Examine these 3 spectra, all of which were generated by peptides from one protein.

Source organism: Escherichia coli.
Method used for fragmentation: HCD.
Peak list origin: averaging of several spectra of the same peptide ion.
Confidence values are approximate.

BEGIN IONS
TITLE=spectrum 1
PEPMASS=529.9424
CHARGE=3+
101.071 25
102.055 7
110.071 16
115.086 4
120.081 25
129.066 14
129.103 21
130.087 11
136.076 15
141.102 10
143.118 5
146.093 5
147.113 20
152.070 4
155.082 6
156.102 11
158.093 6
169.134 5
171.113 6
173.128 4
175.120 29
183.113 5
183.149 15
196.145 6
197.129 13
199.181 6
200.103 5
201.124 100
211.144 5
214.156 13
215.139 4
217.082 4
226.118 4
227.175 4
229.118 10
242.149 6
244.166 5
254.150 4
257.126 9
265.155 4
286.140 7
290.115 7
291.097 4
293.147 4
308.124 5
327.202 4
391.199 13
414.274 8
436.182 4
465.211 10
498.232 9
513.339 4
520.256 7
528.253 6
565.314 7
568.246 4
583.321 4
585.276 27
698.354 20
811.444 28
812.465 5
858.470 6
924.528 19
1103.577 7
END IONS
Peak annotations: 175.120 [y1+ +R], 391.199 [y3+ +SE], 528.253 [y4+ +H], 585.276 [y5+ +G], 293.147 [y5++], 698.354 [y6+ +I], 811.444 [y7+ +I], 924.528 [y8+ +I], 1103.577 [y9+ +Y(ox)], 229.118 [b2+ +DI], 286.140 [b3+ +G], 158.093 [y1-NH3+], 568.246 [y5-NH3+], 201.124 [a2+], 129.066 [internal GA], 143.118 [internal IG-CO], 171.113 [internal IG], 199.181 [internal II-CO], 200.103 [internal AQ], 217.082 [internal SE], 227.175 [internal II], 242.149 [internal IGA], 257.126 [internal GAQ], 308.124 [internal QY(ox)], 436.182 [internal GAQY(ox)], 101.071 [Q immonium], 102.055 [E immonium], 110.071 [H immonium], 136.076 [Y immonium]
Peptide call: DIGAQY(ox)IIIGHSER (0.99)

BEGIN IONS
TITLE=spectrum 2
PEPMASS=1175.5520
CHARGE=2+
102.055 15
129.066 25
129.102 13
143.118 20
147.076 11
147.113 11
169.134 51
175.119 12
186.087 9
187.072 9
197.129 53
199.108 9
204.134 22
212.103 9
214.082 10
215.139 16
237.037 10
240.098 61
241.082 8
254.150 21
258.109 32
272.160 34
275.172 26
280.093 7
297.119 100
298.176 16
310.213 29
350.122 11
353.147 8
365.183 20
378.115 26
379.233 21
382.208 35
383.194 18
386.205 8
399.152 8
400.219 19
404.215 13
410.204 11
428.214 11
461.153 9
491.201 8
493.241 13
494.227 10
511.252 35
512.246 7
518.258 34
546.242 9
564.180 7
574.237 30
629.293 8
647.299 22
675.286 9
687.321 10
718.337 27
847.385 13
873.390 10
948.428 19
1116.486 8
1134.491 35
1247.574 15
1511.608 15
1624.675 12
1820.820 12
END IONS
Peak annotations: 147.113 [y1+ +K], 204.134 [y2+ +G], 275.172 [y3+ +A], 404.215 [y4+ +E], 518.258 [y5+ +N], 647.299 [y6+ +E], 718.337 [y7+ +A], 847.385 [y8+ +E], 948.428 [y9+ +T], 1134.491 [y11+ +GE], 1247.574 [y12+ +I], 258.109 [b2+ +EQ], 428.214 [b4+ +GL], 129.102 [y1-H2O+], 386.205 [y4-H2O+], 629.293 [y6-H2O+], 1116.486 [y11-H2O+], 240.098 [b2-H2O+], 241.082 [b2-NH3+], 297.119 [b3-H2O+], 410.204 [b4-H2O+], 511.252 [b5-H2O+], 102.055 [a1+], 400.219 [a4+], 129.066 [internal AG], 169.134 [internal PV-CO], 186.087 [internal QG], 187.072 [internal GE], 197.129 [internal PV], 199.108 [internal TP], 215.139 [internal LT], 254.150 [internal GLT-H2O], 272.160 [internal GLT], 298.176 [internal TPV], 310.213 [internal PVL], 512.246 [b5-H2O+ isotope]
Peptide call: EQGLTPVLC(hex)IGETEAENEAGK (0.99)

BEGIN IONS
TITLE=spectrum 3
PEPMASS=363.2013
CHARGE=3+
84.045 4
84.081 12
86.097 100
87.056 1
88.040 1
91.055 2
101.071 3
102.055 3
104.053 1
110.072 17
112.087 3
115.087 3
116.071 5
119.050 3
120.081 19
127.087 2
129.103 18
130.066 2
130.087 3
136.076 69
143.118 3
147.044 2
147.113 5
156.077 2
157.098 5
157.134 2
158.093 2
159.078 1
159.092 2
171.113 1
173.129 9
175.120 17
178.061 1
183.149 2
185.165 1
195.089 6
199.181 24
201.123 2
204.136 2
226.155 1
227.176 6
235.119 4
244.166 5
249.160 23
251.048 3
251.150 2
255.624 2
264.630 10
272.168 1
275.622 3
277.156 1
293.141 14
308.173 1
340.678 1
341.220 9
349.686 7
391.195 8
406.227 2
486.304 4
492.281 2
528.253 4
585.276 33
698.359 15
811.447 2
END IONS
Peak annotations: 175.120 [y1+ +R], 391.195 [y3+ +SE], 528.253 [y4+ +H], 264.630 [y4++], 585.276 [y5+ +G], 293.141 [y5++], 698.359 [y6+ +I], 349.686 [y6++], 811.447 [y7+ +I], 406.227 [y7++], 277.156 [b2+ +YI], 158.093 [y1-NH3+], 255.624 [y4-H2O++], 340.678 [y6-H2O++], 249.160 [a2+], 143.118 [internal IG-CO], 171.113 [internal IG], 195.089 [internal GH], 199.181 [internal II-CO], 227.176 [internal II], 308.173 [internal IGH], 84.045 [E-H2O immonium], 86.097 [L/I immonium], 102.055 [E immonium], 110.072 [H immonium], 112.087 [R-NH3 immonium], 136.076 [Y immonium]
Peptide call: YIIIGHSER (0.99)

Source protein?
Triosephosphate isomerase (tpiA, P0A858).

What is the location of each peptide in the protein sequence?
DIGAQYIIIGHSER (85-98), YIIIGHSER (90-98), EQGLTPVLCIGETEAENEAGK (118-138).

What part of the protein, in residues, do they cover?
35 of 255 amino acid residues (14%).